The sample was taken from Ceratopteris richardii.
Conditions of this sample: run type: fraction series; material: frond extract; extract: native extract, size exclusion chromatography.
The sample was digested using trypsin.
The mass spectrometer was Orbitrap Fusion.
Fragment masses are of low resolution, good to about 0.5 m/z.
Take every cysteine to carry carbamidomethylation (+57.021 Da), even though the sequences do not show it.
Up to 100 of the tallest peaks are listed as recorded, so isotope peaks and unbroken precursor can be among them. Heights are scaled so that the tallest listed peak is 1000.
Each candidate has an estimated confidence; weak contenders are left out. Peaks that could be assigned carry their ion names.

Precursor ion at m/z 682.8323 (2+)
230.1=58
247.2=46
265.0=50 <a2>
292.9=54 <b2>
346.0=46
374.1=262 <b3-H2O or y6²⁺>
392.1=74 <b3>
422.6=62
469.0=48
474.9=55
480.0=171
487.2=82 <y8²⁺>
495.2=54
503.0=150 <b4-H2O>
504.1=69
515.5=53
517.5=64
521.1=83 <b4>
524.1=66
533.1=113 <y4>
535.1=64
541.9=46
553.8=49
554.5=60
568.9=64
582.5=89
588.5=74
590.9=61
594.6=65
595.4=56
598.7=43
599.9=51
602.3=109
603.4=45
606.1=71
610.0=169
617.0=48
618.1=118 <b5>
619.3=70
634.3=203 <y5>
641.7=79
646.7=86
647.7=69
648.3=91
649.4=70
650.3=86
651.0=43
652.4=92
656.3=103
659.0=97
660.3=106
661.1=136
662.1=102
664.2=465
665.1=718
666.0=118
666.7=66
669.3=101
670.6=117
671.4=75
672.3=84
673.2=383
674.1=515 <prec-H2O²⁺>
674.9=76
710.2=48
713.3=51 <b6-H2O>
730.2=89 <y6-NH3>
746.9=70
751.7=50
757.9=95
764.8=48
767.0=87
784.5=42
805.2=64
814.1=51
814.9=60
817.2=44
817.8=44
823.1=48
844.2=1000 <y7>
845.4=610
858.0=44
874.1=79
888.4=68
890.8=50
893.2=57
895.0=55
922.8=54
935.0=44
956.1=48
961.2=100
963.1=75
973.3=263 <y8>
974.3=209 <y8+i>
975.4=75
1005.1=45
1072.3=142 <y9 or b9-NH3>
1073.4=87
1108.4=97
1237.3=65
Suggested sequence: EYVEPLTQEEK (prob. 0.99)
Mods: none
Calculated mass: 1363.6507 Da
Mass error: -0.5 ppm
Matched intensity: 31%
Backbone bonds with an ion: 6 of 10
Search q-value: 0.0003
Protein match: Uncharacterized protein (KP509_34G055000, A0A8T2QK62)
Organism: Ceratopteris richardii
Measured neutral mass: 1363.650 Da
Residues whose order the peaks leave open: E1-Y2, Q8-K11